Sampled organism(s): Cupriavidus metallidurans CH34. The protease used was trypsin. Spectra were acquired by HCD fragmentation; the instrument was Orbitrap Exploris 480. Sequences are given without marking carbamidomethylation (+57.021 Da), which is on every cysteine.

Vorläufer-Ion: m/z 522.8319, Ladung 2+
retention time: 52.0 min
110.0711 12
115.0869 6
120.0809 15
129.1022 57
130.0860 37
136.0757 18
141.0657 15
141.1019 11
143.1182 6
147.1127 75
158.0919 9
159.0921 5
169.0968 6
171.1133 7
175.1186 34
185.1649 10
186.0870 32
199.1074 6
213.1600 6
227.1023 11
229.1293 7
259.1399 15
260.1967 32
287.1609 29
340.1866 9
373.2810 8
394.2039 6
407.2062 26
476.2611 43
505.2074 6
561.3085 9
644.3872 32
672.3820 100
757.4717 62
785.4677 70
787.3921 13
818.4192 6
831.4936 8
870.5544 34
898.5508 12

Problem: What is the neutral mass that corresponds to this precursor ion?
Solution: 1043.649 Da, the result of (m/z minus 1.00728) times 2.

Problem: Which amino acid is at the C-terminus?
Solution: Lysine (K).

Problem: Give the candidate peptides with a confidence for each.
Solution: RVGYPVIIK
Confidence in the match: 99%
Other contenders: none

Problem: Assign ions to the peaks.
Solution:
147.1127	y1
260.1967	y2
373.2810	y3
476.2611	b4
287.1609	b5++
672.3820	b6
785.4677	b7
898.5508	b8
129.1022	y1-H2O
130.0860	y1-NH3
644.3872	a6
757.4717	a7
870.5544	a8
185.1649	int. VI-CO
213.1600	int. VI
136.0757	immonium Y

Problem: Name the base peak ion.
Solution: The peak at m/z 672.3820 comes from b6, that is, the first 6 residues (RVGYPV), charge 1+.

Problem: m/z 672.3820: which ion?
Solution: m/z: 672.3820 | Ion: b6 | Description: the first 6 residues (RVGYPV), charge 1+